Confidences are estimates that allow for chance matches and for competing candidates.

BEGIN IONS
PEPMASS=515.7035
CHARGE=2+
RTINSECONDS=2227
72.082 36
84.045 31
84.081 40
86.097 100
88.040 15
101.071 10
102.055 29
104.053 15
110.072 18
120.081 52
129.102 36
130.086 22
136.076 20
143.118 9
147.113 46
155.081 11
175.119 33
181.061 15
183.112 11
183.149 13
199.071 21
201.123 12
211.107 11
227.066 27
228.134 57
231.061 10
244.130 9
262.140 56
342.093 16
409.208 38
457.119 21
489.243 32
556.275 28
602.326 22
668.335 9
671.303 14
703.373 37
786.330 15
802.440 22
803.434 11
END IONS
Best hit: EDDDFFDK - confident, 99%
PTMs: none
Elemental formula: C45H59N9O19
Calculated monoisotopic mass: 1029.3927 Da
Backbone bonds with an ion: 6 of 7
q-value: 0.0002
Species: Paracoccus denitrificans
Residues whose order the peaks leave open: E1-D2
Fragment matches: [(262.140, "y(2)"), (120.081, "F immonium"), (147.113, "y(1)"), (84.081, "K-NH3 immonium"), (409.208, "y(3)"), (129.102, "y(1)-H2O"), (84.045, "E-H2O immonium"), (102.055, "a(1)"), (556.275, "y(4)"), (227.066, "b(2)-H2O"), (130.086, "y(1)-NH3"), (457.119, "b(4)-H2O"), (342.093, "b(3)-H2O"), (786.330, "y(6)"), (88.040, "D immonium"), (671.303, "y(5)"), (244.130, "y(2)-H2O")]

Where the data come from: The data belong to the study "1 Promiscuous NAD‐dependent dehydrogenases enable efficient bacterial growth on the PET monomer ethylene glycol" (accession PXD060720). The biological material was derived from Paracoccus denitrificans SD1. Experimental condition: material: cells. Digested with trypsin. Acquisition details: instrument Orbitrap Exploris 480, fragmentation HCD.